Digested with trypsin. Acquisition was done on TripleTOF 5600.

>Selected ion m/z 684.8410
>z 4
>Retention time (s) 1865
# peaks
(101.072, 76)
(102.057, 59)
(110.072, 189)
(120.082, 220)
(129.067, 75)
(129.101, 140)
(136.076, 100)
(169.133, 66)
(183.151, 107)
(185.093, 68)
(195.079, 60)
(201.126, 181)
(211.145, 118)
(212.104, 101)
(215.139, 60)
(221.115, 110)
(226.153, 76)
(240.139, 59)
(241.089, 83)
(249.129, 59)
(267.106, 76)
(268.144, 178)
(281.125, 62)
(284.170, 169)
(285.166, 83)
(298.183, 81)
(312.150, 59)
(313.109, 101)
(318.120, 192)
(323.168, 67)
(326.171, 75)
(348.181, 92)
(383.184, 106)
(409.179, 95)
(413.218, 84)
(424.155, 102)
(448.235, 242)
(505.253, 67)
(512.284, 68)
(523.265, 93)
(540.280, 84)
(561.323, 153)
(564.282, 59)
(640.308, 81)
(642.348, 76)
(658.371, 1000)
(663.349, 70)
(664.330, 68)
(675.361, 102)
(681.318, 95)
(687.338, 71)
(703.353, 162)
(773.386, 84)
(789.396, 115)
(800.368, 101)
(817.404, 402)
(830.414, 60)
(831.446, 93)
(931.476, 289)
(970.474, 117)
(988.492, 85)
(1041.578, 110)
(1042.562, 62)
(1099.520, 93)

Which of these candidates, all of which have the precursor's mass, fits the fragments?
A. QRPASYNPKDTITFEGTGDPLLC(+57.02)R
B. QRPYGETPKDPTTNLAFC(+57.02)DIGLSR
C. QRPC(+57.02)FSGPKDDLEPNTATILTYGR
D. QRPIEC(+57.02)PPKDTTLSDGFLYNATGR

QRPASYNPKDTITFEGTGDPLLC(+57.02)R, choice A.

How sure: confident
Peak identities: 448.235 is y3; 561.323 is y4; 658.371 is y5; 773.386 is y6; 830.414 is y7; 931.476 is y8; 988.492 is y9; 285.166 is b2; 540.280 is b5; 703.353 is b6; 817.404 is b7; 1042.562 is b9; 348.181 is b9(3+); 318.120 is y2-NH3; 970.474 is y9-H2O; 1099.520 is y10-H2O; 268.144 is b2-NH3; 523.265 is b5-NH3; 800.368 is b7-NH3; 101.072 is a1; 675.361 is a6; 789.396 is a7; 183.151 is int(PL-CO); 211.145 is int(PL); 212.104 is int(NP); 215.139 is int(TI); 326.171 is int(DPL); 120.082 is imm F; 136.076 is imm Y